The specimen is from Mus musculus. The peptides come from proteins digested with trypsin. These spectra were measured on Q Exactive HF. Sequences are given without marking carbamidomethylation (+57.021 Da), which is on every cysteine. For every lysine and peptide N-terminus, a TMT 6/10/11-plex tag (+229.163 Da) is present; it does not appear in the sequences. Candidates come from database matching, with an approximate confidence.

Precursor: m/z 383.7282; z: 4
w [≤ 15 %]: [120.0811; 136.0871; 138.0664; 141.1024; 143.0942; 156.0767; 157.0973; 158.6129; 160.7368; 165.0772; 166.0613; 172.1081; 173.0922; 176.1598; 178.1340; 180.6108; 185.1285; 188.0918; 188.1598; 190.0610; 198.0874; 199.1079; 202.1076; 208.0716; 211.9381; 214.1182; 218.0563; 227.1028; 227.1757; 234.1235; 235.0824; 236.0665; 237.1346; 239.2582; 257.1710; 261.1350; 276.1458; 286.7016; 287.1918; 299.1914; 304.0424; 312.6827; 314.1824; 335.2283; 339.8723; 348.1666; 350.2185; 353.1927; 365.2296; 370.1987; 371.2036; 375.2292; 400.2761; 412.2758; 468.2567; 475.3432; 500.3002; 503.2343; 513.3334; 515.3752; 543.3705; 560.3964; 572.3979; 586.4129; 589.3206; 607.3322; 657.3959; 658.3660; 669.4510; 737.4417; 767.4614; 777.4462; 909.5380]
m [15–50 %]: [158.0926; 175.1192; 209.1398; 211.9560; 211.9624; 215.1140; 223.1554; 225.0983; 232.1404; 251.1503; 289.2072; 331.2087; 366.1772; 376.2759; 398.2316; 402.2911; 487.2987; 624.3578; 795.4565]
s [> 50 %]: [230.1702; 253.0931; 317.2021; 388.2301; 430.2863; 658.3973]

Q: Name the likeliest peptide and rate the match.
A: SLLDHLHVGVGR
Confidence: very strong, 99%
Other contenders: none found

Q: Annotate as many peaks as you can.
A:
- 175.1192: y1
- 232.1404: y2
- 331.2087: y3
- 388.2301: y4
- 487.2987: y5
- 624.3578: y6
- 312.6827: y6++
- 737.4417: y7
- 317.2021: b1
- 430.2863: b2
- 543.3705: b3
- 658.3973: b4
- 795.4565: b5
- 398.2316: b5++
- 158.0926: y1-NH3
- 215.1140: y2-NH3
- 314.1824: y3-NH3
- 371.2036: y4-NH3
- 607.3322: y6-NH3
- 412.2758: b2-H2O
- 777.4462: b5-H2O
- 289.2072: a1
- 402.2911: a2
- 515.3752: a3
- 767.4614: a5
- 157.0973: VG internal
- 209.1398: HV-CO internal
- 214.1182: GVG internal
- 223.1554: HL-CO internal
- 225.0983: DH-CO internal
- 227.1757: LL internal
- 237.1346: HV internal
- 251.1503: HL internal
- 253.0931: DH internal
- 350.2185: LHV internal
- 366.1772: LDH internal
- 503.2343: DHLH internal
- 230.1702: intact tag

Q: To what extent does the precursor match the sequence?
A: Expected m/z 383.7281; deviation +0.2 ppm.